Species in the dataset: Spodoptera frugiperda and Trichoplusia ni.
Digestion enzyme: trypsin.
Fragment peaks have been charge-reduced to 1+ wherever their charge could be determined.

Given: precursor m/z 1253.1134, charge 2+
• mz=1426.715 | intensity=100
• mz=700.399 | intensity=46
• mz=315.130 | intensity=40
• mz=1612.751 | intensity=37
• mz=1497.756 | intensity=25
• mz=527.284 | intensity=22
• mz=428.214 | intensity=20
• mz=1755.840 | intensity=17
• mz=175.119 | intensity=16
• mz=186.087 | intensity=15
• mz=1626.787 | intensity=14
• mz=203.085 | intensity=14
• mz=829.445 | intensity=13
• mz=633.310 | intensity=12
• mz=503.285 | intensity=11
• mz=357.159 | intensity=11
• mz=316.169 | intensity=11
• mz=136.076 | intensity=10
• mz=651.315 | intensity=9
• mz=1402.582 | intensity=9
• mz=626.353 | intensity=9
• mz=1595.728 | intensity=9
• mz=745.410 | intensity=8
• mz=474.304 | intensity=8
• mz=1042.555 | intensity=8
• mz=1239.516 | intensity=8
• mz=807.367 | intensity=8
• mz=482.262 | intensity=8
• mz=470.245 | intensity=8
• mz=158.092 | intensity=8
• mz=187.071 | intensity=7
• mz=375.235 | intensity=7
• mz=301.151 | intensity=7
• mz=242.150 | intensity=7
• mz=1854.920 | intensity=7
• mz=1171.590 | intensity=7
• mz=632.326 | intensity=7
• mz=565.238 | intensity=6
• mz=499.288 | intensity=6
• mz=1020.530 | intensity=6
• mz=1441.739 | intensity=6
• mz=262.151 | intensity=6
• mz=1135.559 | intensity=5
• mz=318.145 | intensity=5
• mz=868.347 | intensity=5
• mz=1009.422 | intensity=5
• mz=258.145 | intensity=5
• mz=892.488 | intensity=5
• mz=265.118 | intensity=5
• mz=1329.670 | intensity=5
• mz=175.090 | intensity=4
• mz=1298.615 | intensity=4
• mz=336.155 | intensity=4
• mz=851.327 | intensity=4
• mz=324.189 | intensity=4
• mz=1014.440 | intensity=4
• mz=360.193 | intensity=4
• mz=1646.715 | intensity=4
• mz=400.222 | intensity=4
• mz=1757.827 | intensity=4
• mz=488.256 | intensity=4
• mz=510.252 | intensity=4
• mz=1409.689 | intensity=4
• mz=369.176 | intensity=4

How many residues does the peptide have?
Length: 23 residues.

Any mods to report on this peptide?
No, nothing to report.

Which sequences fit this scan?
AMLYTAVEEAPSAENVEPEVLSR (0.99)

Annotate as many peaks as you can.
175.119 = y1; 262.151 = y2; 375.235 = y3; 474.304 = y4; 700.399 = y6; 829.445 = y7; 1042.555 = y9; 1171.590 = y10; 1329.670 = y12; 1426.715 = y13; 1497.756 = y14; 1626.787 = y15; 1755.840 = y16; 1854.920 = y17; 203.085 = b2; 316.169 = b3; 651.315 = b6; 158.092 = y1-NH3; 1409.689 = y13-NH3; 633.310 = b6-H2O; 175.090 = a2; 265.118 = int YT; 315.130 = int AEN; 318.145 = int YTA-H2O; 336.155 = int YTA; 136.076 = Y immonium

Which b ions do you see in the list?
b2, b3 and b6.

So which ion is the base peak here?
m/z 1426.715 = y13; the last 13 residues (PSAENVEPEVLSR), charge 1+.